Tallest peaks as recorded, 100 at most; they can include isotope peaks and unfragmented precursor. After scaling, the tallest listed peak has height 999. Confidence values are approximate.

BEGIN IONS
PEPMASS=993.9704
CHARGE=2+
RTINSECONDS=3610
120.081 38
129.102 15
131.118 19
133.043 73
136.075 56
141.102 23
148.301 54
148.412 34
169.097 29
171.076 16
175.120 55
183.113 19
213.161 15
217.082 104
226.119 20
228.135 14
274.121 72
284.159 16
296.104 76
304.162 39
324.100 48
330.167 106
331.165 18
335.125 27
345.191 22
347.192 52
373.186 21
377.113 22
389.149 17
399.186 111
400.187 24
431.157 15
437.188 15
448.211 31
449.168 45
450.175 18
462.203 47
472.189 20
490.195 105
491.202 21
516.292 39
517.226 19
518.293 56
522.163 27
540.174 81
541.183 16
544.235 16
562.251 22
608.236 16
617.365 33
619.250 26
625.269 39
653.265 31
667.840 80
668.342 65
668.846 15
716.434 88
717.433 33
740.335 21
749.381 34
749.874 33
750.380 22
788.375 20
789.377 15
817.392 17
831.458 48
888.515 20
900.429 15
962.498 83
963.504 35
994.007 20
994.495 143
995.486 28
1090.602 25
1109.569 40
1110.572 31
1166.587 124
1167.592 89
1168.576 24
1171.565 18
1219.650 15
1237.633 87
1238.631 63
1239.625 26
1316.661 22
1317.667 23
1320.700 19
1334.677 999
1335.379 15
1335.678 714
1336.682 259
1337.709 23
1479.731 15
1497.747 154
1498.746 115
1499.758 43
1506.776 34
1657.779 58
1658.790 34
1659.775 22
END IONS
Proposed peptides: {"TDIC(+57.02)YPAGFMDVVSIE(+14.02)R": "60%", "something else": "40%"}
What each peak is:
- Imm-F, 120.081
- Imm-C(cam), 133.043
- Imm-Y, 136.075
- int(PA-CO), 141.102
- int(PA), 169.097
- y1, 175.120
- b2, 217.082
- int(PAG), 226.119
- int(IC(+57.02)), 274.121
- int(C(+57.02)Y), 324.100
- b3, 330.167
- int(PAGF), 373.186
- int(DIC(+57.02)), 389.149
- int(IC(+57.02)Y), 437.188
- a4, 462.203
- b4-H2O, 472.189
- b4, 490.195
- b4 M+1, 491.202
- y4, 518.293
- y5, 617.365
- a5, 625.269
- b5, 653.265
- y12++, 667.840
- y12++ M+1, 668.342
- y12++ M+2, 668.846
- y6, 716.434
- y6 M+1, 717.433
- y13++, 749.381
- y7, 831.458
- y8, 962.498
- y8 M+1, 963.504
- y9, 1109.569
- y9 M+1, 1110.572
- y10, 1166.587
- y10 M+1, 1167.592
- y11, 1237.633
- y11 M+1, 1238.631
- y11 M+2, 1239.625
- y12-H2O, 1316.661
- y12-NH3, 1317.667
- y12, 1334.677
- y12 M+1, 1335.678
- y12 M+2, 1336.682
- y13-H2O, 1479.731
- y13, 1497.747
- y13 M+1, 1498.746
- y13 M+2, 1499.758
- y14, 1657.779
- y14 M+1, 1658.790

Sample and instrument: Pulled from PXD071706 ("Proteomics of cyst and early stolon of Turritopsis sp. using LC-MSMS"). Conditions of this sample: organism: Turritopsis sp; material: cyst; treatment: mechanical injury. Protease: trypsin. Spectra were acquired by HCD fragmentation; the instrument was LTQ Orbitrap.